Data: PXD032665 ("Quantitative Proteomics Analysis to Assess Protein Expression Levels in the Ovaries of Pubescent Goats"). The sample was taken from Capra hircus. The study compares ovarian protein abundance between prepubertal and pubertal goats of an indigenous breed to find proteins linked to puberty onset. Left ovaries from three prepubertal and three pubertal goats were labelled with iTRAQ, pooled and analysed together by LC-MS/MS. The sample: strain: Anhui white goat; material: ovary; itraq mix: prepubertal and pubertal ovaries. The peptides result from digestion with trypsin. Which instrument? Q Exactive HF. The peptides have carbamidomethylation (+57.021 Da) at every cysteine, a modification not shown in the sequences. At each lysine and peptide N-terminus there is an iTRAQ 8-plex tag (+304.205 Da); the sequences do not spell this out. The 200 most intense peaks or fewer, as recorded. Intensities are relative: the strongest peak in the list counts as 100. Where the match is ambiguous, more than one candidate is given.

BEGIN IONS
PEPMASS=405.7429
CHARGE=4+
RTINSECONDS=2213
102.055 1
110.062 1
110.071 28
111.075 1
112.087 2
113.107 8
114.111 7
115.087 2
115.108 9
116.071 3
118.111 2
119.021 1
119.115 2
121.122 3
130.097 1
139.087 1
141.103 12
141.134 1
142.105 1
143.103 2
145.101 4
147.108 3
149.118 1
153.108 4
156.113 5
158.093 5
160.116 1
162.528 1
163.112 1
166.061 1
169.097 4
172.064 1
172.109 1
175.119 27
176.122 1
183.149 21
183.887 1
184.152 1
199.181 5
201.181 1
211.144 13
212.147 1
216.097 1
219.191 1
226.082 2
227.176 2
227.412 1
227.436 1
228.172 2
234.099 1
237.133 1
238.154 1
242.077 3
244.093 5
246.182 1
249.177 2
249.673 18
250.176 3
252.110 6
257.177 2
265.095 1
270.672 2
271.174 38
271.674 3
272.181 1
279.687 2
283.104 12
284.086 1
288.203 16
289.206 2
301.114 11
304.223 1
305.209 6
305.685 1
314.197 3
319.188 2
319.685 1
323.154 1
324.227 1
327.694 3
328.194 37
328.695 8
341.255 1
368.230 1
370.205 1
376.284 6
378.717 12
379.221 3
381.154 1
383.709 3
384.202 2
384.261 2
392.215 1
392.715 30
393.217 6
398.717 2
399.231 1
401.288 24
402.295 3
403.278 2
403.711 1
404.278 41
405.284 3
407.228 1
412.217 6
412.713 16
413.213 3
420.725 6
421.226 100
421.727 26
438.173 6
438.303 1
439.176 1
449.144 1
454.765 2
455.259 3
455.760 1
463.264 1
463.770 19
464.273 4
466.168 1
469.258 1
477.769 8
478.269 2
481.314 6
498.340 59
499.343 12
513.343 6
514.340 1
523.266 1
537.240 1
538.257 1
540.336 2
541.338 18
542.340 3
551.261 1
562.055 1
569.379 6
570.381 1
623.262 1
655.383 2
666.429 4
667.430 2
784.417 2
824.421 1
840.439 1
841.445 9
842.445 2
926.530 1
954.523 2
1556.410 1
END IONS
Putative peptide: VHNEGLPAPIIR
Posterior probability: 99%
Modified residues: only the fixed ones
Elemental formula: C66[13C]7H122N21[15N]O19
Monoisotopic mass: 1618.9462 Da
Error: -2.3 ppm
Explained intensity: 79%
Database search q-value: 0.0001
Precursor neutral mass: 1618.942 Da
Stretches of unproven order: V1-H2
Assigned peaks:
m/z 102.055: imm E
m/z 110.071: imm H
m/z 111.075: imm H isotope
m/z 112.087: imm R-NH3
m/z 113.107: reporter ion
m/z 114.111: reporter ion
m/z 115.108: reporter ion
m/z 118.111: reporter ion
m/z 119.115: reporter ion
m/z 121.122: reporter ion
m/z 141.103: internal-PA-CO
m/z 142.105: internal-PA-CO isotope
m/z 158.093: y1-NH3
m/z 169.097: internal-PA
m/z 175.119: y1
m/z 176.122: y1 isotope
m/z 183.149: internal-LP-CO
m/z 184.152: internal-LP-CO isotope
m/z 199.181: internal-II-CO
m/z 211.144: internal-LP
m/z 212.147: internal-LP isotope
m/z 216.097: internal-NE-CO
m/z 226.082: internal-NE-H2O
m/z 227.176: internal-II
m/z 244.093: internal-NE
m/z 249.673: y4++
m/z 250.176: y4++ isotope
m/z 252.110: internal-HN
m/z 271.174: b2++
m/z 271.674: b2++ isotope
m/z 283.104: internal-NEG-H2O
m/z 288.203: y2
m/z 289.206: y2 isotope
m/z 301.114: internal-NEG
m/z 319.188: b3-H2O++
m/z 319.685: b3-NH3++
m/z 324.227: internal-PII
m/z 328.194: b3++
m/z 328.695: b3++ isotope
m/z 376.284: a1
m/z 381.154: internal-HNE
m/z 383.709: b4-H2O++
m/z 384.202: b4-NH3++
m/z 384.261: y3-NH3
m/z 392.715: b4++
m/z 393.217: b4++ isotope
m/z 401.288: y3
m/z 402.295: y3 isotope
m/z 412.217: b5-H2O++
m/z 412.713: b5-NH3++
m/z 413.213: b5-NH3++ isotope
m/z 421.226: b5++
m/z 421.727: b5++ isotope
m/z 438.173: internal-HNEG
m/z 439.176: internal-HNEG isotope
m/z 469.258: b6-NH3++
m/z 477.769: b6++
m/z 478.269: b6++ isotope
m/z 481.314: y4-NH3
m/z 498.340: y4
m/z 499.343: y4 isotope
m/z 513.343: a2
m/z 541.338: b2
m/z 542.340: b2 isotope
m/z 569.379: y5
m/z 570.381: y5 isotope
m/z 655.383: b3
m/z 666.429: y6
m/z 667.430: y6 isotope
m/z 784.417: b4
m/z 824.421: b5-NH3
m/z 841.445: b5
m/z 842.445: b5 isotope
m/z 926.530: a6
m/z 954.523: b6